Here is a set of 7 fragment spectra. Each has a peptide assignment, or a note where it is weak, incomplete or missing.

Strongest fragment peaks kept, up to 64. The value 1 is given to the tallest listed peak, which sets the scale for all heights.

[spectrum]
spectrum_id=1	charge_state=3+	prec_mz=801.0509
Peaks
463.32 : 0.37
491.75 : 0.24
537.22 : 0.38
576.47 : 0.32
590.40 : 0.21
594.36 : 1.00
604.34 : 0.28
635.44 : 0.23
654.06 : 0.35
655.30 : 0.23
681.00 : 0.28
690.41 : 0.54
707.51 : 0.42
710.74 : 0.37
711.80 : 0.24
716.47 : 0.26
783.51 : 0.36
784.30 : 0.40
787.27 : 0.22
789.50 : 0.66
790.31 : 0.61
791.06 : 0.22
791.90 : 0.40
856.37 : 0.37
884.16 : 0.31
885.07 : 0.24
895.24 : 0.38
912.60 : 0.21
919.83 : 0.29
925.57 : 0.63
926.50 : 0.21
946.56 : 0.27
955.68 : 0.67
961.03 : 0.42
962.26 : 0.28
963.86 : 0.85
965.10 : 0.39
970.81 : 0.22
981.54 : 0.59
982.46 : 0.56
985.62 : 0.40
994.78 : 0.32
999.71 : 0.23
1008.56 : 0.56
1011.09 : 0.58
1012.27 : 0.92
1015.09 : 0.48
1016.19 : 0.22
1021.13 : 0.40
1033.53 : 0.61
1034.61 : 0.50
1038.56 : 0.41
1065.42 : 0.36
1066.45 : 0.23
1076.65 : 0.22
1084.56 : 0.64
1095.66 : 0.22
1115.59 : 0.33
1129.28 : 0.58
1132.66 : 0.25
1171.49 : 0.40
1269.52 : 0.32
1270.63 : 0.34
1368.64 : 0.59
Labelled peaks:
m/z 576.47: y5
m/z 690.41: y6 +N
m/z 1033.53: y9 +DNN
m/z 1132.66: y10 +V
m/z 791.06: y14^2
m/z 884.16: y15^2 +W
m/z 912.60: y16^2 +G
m/z 463.32: b4
m/z 1269.52: b11
m/z 1368.64: b12 +V
m/z 856.37: b15^2 +DNN
m/z 963.86: b17^2 +NT
m/z 1084.56: b19^2 +IQ
m/z 681.00: y12-H2O^2
m/z 635.44: b11^2 or b6
m/z 1034.61: y9 M+1
ID: YSLVN[Deamidated]GWSDFVVDNNNTIQSK [likely, 75%]; none of these [unlikely, 25%]

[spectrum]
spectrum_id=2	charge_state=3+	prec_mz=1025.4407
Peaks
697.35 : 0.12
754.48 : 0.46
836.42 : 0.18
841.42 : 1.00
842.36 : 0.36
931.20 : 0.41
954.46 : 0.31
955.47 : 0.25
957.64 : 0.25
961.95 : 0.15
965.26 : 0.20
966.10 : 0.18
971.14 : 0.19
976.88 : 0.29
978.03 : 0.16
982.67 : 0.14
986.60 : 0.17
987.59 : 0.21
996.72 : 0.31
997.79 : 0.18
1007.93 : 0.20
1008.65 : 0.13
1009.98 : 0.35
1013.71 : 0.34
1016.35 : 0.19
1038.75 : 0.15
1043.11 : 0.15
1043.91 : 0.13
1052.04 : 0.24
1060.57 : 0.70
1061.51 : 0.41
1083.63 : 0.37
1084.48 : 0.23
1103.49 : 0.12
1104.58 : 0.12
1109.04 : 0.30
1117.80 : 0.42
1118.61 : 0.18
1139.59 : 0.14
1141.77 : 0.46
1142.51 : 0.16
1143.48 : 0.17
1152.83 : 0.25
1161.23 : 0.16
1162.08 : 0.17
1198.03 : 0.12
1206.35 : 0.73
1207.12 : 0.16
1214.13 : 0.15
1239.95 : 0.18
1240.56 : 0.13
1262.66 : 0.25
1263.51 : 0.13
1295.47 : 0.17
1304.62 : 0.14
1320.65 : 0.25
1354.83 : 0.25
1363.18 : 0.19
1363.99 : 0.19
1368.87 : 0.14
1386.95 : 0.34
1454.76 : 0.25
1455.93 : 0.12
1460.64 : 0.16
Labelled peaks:
m/z 697.35: y5
m/z 754.48: y6 +G
m/z 841.42: y7 +S
m/z 954.46: y8 +I
m/z 1083.63: y9 +E
m/z 986.60: y17^2
m/z 1141.77: y19^2 +YF
m/z 1206.35: y20^2 +E
m/z 1262.66: y21^2 +L
m/z 1363.18: y23^2 +SN
m/z 1103.49: b9
m/z 1454.76: b12 +HTI
m/z 931.20: b16^2
m/z 996.72: b17^2 +M
m/z 1117.80: b19^2 +EI
m/z 1161.23: b20^2 +S
m/z 1304.62: b23^2 +GTE
m/z 987.59: b17-H2O^2 or y25^3
m/z 842.36: y7 M+1
m/z 1084.48: y9 M+1
m/z 1455.93: b12 M+1
ID: DAYSNLEYFHTIM[Oxidation]SN[Deamidated]GMEISGTEYRE [likely, 70%]; DAYSNLEYFHTIMSN[Deamidated]GM[Oxidation]EISGTEYRE [unlikely, 20%]
Localization is not certain.

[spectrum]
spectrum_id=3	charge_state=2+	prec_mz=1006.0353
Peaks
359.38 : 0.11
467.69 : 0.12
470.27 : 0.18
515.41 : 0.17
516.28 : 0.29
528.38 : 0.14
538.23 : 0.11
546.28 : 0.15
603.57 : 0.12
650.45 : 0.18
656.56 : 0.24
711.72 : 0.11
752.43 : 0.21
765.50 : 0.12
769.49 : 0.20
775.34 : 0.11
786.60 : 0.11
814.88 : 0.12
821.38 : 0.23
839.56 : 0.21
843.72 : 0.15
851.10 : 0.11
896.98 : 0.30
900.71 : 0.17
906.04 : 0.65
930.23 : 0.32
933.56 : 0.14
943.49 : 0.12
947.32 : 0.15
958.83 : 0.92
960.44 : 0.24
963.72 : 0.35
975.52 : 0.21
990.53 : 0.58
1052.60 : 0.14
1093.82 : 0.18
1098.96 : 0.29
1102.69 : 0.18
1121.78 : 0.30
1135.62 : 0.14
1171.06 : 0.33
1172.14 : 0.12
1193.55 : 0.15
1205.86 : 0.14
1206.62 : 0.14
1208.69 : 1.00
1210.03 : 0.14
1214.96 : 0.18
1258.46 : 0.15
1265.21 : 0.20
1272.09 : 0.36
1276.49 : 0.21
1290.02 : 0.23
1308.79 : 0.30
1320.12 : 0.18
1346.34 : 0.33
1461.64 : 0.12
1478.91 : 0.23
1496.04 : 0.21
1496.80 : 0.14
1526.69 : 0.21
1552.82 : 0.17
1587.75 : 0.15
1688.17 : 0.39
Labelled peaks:
m/z 359.38: y3 +IVK
m/z 515.41: y5 +GV
m/z 786.60: y8 +TAV
m/z 843.72: y9 +G
m/z 958.83: y10 +N[Deamidated]
m/z 1121.78: y11 +Y
m/z 1208.69: y12 +S
m/z 1496.04: y15 +STV
m/z 906.04: y18^2 +ISD
m/z 516.28: b5
m/z 603.57: b6 +S
m/z 769.49: y8-NH3
m/z 1308.79: b13-H2O
m/z 1478.91: b15-H2O or y15-NH3
ID: VTISDSTVSYN[Deamidated]GTAVGVIVK [confident, 98%]

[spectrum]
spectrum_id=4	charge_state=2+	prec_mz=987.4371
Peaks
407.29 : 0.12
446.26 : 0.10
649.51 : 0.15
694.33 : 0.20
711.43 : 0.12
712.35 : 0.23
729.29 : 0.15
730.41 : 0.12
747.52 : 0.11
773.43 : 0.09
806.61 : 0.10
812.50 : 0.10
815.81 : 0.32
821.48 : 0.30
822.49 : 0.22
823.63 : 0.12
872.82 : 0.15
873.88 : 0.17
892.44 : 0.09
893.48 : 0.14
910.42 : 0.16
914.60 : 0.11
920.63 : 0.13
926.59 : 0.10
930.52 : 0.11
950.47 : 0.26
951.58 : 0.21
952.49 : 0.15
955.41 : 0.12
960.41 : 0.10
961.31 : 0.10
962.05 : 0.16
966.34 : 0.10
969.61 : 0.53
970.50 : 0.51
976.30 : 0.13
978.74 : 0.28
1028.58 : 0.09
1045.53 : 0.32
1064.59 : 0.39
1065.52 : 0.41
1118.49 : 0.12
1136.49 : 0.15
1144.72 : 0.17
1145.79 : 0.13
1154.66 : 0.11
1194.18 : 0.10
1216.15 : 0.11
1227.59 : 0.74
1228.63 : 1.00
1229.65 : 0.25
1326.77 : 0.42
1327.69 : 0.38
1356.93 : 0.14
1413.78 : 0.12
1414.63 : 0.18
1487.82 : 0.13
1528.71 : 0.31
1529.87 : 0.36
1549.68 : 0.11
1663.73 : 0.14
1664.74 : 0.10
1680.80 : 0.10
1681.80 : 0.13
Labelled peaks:
m/z 407.29: y3 +IFK
m/z 649.51: y5 +EL
m/z 821.48: y7 +GD
m/z 950.47: y8 +E
m/z 1064.59: y9 +N
m/z 1227.59: y10 +Y
m/z 1326.77: y11 +V
m/z 1413.78: y12 +S
m/z 1528.71: y13 +N[Deamidated]
m/z 815.81: y14^2 +T
m/z 446.26: b4
m/z 910.42: b8
m/z 1680.80: b15
m/z 729.29: b7-H2O
m/z 892.44: b8-H2O
m/z 1136.49: b10-NH3
m/z 1549.68: b14-H2O
m/z 1663.73: b15-NH3
m/z 978.74: precursor-H2O^2
m/z 1327.69: y11 M+1
m/z 1529.87: y13 M+1
m/z 1664.74: b15-NH3 M+1
ID: DNDTN[Deamidated]SVYNEGDELIFK [probable, 90%]

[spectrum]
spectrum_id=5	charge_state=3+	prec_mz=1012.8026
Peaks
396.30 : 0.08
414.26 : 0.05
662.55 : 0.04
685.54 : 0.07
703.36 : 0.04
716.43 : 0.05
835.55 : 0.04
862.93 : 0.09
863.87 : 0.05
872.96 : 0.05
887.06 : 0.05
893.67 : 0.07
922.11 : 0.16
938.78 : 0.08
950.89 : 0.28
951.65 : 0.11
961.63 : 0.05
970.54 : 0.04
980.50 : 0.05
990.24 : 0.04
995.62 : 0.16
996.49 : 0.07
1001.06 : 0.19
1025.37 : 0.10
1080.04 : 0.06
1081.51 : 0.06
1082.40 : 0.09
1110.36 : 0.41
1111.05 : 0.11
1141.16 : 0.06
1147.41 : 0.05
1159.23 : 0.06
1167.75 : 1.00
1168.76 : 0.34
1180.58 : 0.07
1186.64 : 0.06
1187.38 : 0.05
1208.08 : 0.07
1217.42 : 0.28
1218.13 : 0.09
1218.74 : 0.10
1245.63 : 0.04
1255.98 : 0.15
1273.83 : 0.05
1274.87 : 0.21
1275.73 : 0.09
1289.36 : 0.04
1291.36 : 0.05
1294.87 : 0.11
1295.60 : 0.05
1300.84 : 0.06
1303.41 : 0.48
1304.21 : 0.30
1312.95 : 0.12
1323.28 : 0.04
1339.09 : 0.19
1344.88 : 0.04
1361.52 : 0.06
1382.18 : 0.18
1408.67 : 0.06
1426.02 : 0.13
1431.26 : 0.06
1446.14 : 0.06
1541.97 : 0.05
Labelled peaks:
m/z 716.43: y6
m/z 995.62: y18^2
m/z 1081.51: y20^2 +DG
m/z 1110.36: y21^2 +G
m/z 1167.75: y22^2 +N[Deamidated]
m/z 1217.42: y23^2 +V
m/z 1274.87: y24^2 +D
m/z 1303.41: y25^2 +G
m/z 1339.09: y26^2 +A
m/z 1382.18: y27^2 +S
m/z 1426.02: y28^2 +S
m/z 950.89: y28^3
m/z 703.36: b8
m/z 990.24: b11 +N[Deamidated]GD
m/z 414.26: b5-H2O
m/z 922.11: y27^3 or b20^2
ID: SVSSAGDVN[Deamidated]GDGLDDLIVGAYQADPDNKDK [probable, 95%]

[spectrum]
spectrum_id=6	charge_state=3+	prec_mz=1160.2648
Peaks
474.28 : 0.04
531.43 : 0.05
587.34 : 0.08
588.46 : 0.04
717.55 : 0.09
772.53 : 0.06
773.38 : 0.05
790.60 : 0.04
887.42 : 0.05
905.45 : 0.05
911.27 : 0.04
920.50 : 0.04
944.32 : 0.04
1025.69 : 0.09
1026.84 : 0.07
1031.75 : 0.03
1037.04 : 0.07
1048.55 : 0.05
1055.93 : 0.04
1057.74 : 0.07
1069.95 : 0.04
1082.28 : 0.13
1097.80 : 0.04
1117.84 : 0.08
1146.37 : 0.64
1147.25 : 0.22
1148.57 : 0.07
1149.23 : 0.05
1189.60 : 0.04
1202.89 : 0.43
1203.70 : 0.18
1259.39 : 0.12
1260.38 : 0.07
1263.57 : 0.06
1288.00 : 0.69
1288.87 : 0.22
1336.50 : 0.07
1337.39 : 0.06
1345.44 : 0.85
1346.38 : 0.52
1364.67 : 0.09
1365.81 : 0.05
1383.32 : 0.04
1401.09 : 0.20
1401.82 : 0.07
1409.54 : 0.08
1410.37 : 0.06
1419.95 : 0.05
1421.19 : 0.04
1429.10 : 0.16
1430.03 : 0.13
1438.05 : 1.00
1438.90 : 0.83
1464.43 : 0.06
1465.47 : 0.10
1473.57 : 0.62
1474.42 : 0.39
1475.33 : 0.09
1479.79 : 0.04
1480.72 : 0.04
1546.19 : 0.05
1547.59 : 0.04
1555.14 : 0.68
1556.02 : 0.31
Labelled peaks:
m/z 531.43: y5
m/z 717.55: y7 +AD
m/z 1048.55: y10 +ESD
m/z 1263.57: y12 +SK
m/z 1364.67: y13 +T
m/z 1479.79: y14 +D
m/z 1025.69: y19^2
m/z 1082.28: y20^2 +L
m/z 1117.84: y21^2 +A
m/z 1146.37: y22^2 +G
m/z 1202.89: y23^2 +I
m/z 1259.39: y24^2 +I
m/z 1288.00: y25^2 +G
m/z 1345.44: y26^2 +N[Deamidated]
m/z 1409.54: y27^2 +Q
m/z 1438.05: y28^2 +G
m/z 1473.57: y29^2 +A
m/z 1555.14: y30^2 +Y
m/z 790.60: b8
m/z 905.45: b9 +N[Deamidated]
m/z 1429.10: y28-H2O^2
m/z 587.34: b6-H2O
m/z 772.53: b8-H2O
m/z 1365.81: y13 M+1
m/z 1480.72: y14 M+1
ID: IGTVYAGQN[Deamidated]GIIGALTENLIDTSKESDADISALK [likely, 80%]; IGTVYAGQNGIIGALTEN[Deamidated]LIDTSKESDADISALK [unlikely, 10%]; none of these [unlikely, 10%]
Localization is not certain.

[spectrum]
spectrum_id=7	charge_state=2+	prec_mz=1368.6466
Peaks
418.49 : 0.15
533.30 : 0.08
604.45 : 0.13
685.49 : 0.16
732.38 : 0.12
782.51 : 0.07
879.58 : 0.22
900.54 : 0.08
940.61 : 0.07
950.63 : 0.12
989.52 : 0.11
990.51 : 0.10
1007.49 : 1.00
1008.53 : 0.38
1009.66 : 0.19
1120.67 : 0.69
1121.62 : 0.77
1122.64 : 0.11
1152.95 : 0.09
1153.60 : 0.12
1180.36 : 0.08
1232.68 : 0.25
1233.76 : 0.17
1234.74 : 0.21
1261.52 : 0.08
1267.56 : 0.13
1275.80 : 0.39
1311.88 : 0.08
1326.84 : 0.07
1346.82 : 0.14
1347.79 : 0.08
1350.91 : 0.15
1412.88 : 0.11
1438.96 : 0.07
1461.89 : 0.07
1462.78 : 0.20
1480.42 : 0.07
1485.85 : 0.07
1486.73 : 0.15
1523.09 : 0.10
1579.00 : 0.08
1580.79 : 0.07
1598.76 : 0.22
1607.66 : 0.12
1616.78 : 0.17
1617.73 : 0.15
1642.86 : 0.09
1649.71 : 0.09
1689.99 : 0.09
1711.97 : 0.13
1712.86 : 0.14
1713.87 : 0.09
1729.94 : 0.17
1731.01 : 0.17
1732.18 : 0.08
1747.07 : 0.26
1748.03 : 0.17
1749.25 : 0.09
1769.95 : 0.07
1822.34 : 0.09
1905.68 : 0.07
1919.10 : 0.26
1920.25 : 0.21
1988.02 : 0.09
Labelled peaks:
m/z 418.49: y4
m/z 533.30: y5 +D
m/z 732.38: y7 +QA
m/z 879.58: y8 +F
m/z 950.63: y9 +A
m/z 1007.49: y10 +G
m/z 1120.67: y11 +I
m/z 1346.82: y13 +LI
m/z 1461.89: y14 +D
m/z 1689.99: y16 +LD
m/z 1747.07: y17 +G
m/z 1919.10: y19 +GD
m/z 1616.78: b17
m/z 1729.94: b18 +I
m/z 989.52: y10-H2O
m/z 685.49: b8-H2O
m/z 1485.85: b16-H2O
m/z 1486.73: b16-NH3
m/z 1598.76: b17-H2O
m/z 1711.97: b18-H2O
m/z 1769.95: b19-NH3
m/z 1988.02: b21-NH3
m/z 604.45: y6 or b7
m/z 1275.80: y26^2 or b14
m/z 1008.53: y10 M+1
m/z 1347.79: y13 M+1
m/z 1617.73: b17 M+1
m/z 1731.01: b18 M+1
m/z 1748.03: y17 M+1
m/z 1920.25: y19 M+1
ID: SVSSAGDVN[Deamidated]GDGLDDLIIGAFQADPSSK [probable, 90%]

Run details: Species listed for the study: Bathymodiolus thermophilus and Bathymodiolus azoricus. Experimental condition: material: gill tissue. Digestion protease: trypsin. MS2 resolution: low (0.5 m/z tolerance).